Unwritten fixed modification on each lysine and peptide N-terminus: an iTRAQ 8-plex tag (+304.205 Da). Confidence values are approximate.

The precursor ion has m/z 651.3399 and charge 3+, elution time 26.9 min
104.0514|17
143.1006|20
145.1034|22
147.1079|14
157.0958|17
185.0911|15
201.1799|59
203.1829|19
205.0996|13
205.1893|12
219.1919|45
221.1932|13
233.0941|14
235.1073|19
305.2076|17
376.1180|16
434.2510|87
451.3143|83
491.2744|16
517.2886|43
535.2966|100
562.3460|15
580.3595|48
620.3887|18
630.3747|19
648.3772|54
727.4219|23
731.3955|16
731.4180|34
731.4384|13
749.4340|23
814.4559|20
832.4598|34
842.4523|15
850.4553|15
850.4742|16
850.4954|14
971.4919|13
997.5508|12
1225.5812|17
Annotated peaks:
- 451.3143: y1 +K
- 580.3595: y2 +E
- 727.4219: y3 +F
- 842.4523: y4 +D
- 971.4919: y5 +E
- 434.2510: b1 +E
- 535.2966: b2 +T
- 648.3772: b3 +I
- 749.4340: b4 +T
- 850.4742: b5 +T
- 1225.5812: b8 +MED
- 562.3460: y2-H2O
- 517.2886: b2-H2O
- 630.3747: b3-H2O
- 731.4180: b4-H2O
- 832.4598: b5-H2O
- 620.3887: a3
- 205.0996: internal TM-CO
- 233.0941: internal TM
- 104.0514: immonium M
- 305.2076: whole tag
Possible sequences:
#1 ETITTMEDFEK (firm)
Modified residues: only the fixed ones | Chemical formula: C71[13C]14H138N18[15N]2O29S | Precursor error: -4.7 ppm | Intensity explained: 65% | Bond coverage: 10 of 10 | From protein: Chemotaxis protein (TEU_07885, A0A097QUV6) | Position in protein: 178-188 | Measured neutral mass: 1950.998 Da | Order not fixed by the main ion series: none

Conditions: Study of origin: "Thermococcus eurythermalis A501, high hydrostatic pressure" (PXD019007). The sample comes from Thermococcus eurythermalis. Conditions of this sample: strain: A501; material: cells; medium: Thermococcales rich medium; genome: CP008887-CP008888. Peptides were generated by digestion with trypsin. MS used: TripleTOF 5600.